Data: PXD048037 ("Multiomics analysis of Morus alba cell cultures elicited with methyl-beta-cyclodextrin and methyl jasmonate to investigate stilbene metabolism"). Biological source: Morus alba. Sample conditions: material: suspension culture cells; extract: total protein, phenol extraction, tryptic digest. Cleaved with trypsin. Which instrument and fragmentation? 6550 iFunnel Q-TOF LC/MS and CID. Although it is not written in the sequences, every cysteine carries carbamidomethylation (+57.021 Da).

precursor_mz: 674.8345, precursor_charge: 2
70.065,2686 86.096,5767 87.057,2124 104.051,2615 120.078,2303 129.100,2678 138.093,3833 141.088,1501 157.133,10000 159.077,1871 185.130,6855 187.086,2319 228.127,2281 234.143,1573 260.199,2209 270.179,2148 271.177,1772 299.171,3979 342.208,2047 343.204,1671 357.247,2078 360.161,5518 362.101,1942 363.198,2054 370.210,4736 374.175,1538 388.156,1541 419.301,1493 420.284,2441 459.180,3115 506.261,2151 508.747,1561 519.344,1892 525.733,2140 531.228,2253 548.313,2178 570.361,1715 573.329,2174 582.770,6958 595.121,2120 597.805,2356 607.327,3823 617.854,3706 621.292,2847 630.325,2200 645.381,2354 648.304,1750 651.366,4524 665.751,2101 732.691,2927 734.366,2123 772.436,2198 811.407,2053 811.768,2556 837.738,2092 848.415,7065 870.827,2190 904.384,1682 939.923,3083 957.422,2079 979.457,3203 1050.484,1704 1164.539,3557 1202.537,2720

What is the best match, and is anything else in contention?
1. ALNAMNLDMDIK 99%

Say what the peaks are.
* 86.096 = imm(L/I)
* 87.057 = imm(N)
* 104.051 = imm(M)
* 157.133 = a2
* 185.130 = b2
* 260.199 = y2
* 271.177 = a3
* 299.171 = b3
* 360.161 = int(LDM)
* 362.101 = int(DMD)
* 370.210 = b4
* 506.261 = y4
* 582.770 = y10 2+
* 621.292 = y5
* 734.366 = y6
* 848.415 = y7
* 957.422 = b9-NH3
* 979.457 = y8
* 1050.484 = y9
* 1164.539 = y10
* 1202.537 = b11

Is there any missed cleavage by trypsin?
None were missed.

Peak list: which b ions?
b2, b3, b4 and b11.